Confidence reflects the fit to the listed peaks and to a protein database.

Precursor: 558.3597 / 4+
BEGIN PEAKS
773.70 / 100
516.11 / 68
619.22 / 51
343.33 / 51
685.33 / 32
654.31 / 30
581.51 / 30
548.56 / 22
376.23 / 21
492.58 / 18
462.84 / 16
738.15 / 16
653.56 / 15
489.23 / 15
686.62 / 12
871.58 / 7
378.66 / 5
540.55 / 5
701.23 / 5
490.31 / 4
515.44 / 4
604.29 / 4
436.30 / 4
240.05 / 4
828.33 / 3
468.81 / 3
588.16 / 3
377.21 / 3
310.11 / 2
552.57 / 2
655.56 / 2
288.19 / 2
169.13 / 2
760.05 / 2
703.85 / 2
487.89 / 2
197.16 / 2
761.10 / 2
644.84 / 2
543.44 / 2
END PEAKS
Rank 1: (+229.16)-ISK(+229.16)PPPEVPAAPVLK(+229.16)
P(correct): 99%
Other possibilities: none
Molecular formula: C97[13C]12H183N20[15N]3O25 | Error: +1.2 ppm | Matched intensity: 53% | Backbone bonds with an ion: 6 of 14 | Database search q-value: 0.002 | Observed mass: 2229.410 Da | Residues whose order the peaks leave open: I1-E7, P9-A10, P12-V13
Annotation:
b11^2+	773.70
b1 or y4^2+	343.33
y4	685.33
b8^2+	654.31
y1	376.23
y7^2+	462.84
b10^2+	738.15
y2	489.23
b13^2+	871.58
y5^2+	378.66
y2 13C	490.31
b7^2+	604.29
y1 13C	377.21

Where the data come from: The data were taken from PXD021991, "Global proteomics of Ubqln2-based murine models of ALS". Species in the dataset: Homo sapiens and Mus musculus. Protease used: trypsin. MS2 fragmentation method: CID. Fragment tolerance: 0.5 m/z.